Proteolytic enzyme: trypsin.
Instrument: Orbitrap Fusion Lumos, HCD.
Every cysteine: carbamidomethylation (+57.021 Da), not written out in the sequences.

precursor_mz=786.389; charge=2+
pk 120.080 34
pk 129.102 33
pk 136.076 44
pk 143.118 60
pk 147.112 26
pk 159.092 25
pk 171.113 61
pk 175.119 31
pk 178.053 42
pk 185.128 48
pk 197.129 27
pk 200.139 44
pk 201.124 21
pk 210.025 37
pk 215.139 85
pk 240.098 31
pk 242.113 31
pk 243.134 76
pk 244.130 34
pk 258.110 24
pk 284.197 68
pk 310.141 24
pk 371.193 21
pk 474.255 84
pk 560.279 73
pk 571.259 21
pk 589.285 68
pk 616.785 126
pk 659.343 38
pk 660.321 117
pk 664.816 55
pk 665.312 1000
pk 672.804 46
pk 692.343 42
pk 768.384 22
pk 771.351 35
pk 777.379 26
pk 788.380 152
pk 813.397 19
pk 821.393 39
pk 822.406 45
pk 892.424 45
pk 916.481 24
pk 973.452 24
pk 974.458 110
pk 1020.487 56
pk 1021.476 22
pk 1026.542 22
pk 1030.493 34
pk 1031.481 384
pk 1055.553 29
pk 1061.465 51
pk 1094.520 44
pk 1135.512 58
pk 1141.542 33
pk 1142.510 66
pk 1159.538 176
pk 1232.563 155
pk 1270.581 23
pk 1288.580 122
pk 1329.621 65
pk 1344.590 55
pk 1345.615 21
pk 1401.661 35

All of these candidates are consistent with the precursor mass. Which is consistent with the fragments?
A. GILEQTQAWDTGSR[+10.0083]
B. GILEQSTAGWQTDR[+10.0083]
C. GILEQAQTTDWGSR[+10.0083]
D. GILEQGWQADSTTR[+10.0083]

Answer D: GILEQGWQADSTTR[+10.0083]. The number of matched b and y ions is 7 for A, 7 for B, 7 for C and 12 for D.

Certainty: very high, 99%
Peak assignments: 143.118 = a2, 159.092 = immonium W, 171.113 = b2, 185.128 = y1, 284.197 = b3, 371.193 = internal LEQ, 474.255 = y4, 589.285 = y5, 660.321 = y6, 771.351 = y7-NH3, 777.379 = p-H2O++, 788.380 = y7, 974.458 = y8, 1031.481 = y9, 1142.510 = y10-NH3, 1159.538 = y10, 1270.581 = y11-H2O, 1288.580 = y11, 1401.661 = y12